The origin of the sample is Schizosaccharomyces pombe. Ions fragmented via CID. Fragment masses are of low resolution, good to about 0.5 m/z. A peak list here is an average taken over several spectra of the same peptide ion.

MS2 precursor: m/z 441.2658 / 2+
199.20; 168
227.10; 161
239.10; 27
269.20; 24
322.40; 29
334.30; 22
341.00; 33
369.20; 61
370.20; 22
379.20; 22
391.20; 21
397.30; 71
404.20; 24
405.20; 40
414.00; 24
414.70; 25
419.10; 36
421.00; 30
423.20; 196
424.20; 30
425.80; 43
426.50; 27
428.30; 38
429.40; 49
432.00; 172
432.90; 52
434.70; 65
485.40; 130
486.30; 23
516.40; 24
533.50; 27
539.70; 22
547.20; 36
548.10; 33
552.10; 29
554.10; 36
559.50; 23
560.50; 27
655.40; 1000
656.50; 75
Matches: {"LIGLYFR": 0.70, "something else": 0.30}
Ions assigned: 199.20 a2, 227.10 b2, 322.40 y2, 397.30 b4, 432.00 precursor-H2O 2+, 485.40 y3, 486.30 y3 iso1, 560.50 b5, 655.40 y5, 656.50 y5 iso1